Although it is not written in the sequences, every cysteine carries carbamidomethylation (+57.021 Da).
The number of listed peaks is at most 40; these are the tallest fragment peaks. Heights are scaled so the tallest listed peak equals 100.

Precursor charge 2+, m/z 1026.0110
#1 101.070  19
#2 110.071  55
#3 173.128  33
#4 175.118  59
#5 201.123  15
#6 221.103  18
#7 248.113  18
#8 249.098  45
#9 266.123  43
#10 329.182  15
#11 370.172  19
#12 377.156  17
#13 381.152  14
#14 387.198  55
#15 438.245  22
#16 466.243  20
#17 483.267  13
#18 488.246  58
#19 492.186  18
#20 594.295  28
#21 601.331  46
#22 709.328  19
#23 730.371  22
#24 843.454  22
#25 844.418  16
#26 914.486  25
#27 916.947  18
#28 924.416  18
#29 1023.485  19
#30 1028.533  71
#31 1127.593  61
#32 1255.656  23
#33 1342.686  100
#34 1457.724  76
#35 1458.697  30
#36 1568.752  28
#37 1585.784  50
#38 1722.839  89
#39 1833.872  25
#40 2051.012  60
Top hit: TVQHQDSQVNALEITPDR 99%
Molecular formula: C85H139N27O32
Error: -0.2 ppm
Intensity explained: 88%
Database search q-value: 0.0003
Peak labels: y12 at 1342.69; y15 at 1722.84; y13 at 1457.72; y9 at 1028.53; y10 at 1127.59; p at 2051.01; y1 at 175.12; y4 at 488.25; y3 at 387.20; imm. H at 110.07; y14 at 1585.78; y5 at 601.33; int(QH) at 266.12; a2 at 173.13; y14-NH3 at 1568.75; b5 at 594.30; y8 at 914.49; y16-NH3 at 1833.87; y11 at 1255.66; y7 at 843.45; y6 at 730.37; a4 at 438.25; b4 at 466.24; y3-NH3 at 370.17; imm. Q at 101.07; b9 at 1023.49; b6 at 709.33; b8 at 924.42; y16-H2O++ at 916.95; b2 at 201.12; b3 at 329.18; int(HQD) at 381.15

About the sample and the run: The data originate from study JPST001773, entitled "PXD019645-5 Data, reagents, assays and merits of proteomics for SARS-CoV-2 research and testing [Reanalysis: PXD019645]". The sample was digested using trypsin. Instrument | Orbitrap Fusion Lumos.